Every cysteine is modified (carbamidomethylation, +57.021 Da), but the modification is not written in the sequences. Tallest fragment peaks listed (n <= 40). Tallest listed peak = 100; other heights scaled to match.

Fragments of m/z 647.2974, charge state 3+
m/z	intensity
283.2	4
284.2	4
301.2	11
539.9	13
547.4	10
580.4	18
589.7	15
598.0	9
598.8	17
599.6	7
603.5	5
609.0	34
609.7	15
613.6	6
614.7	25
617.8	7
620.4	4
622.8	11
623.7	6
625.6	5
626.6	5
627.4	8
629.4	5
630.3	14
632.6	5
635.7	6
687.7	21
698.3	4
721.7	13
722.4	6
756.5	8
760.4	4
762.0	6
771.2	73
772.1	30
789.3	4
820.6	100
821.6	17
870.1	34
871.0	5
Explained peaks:
629.4 y12++
771.2 y15++ +SPV
820.6 y16++ +V
870.1 y17++ +V
301.2 b3 +NSV
721.7 y15-H3PO4++
283.2 b3-H2O
284.2 b3-NH3
547.4 y4 or y16+++
614.7 precursor-H3PO4+++
Best hit: NSVVSPVVGAGGDSS(ph)KEDR
Confidence: doubtful, 35%
Other candidates: NSVVSPVVGAGGDS(ph)SKEDR (doubtful, 30%); NSVVS(ph)PVVGAGGDSSKEDR (doubtful, 25%)
Neutral mass: 1938.870 Da

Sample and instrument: The sample was sourced from Arabidopsis thaliana. Guard cell protoplasts stopped with TCA; urea lysis, reduction/alkylation, Lys-C/trypsin digestion, phosphopeptide enrichment by HAMMOC (lactic acid-modified titania); nanoLC-MS/MS on C18, LTQ-Orbitrap, DDA top-10. Sample conditions: material: guard cell protoplasts; extract: phosphopeptides (HAMMOC enrichment). enzyme=trypsin. Mass spectrometer: LTQ Orbitrap. Fragment tolerance: 0.5 m/z.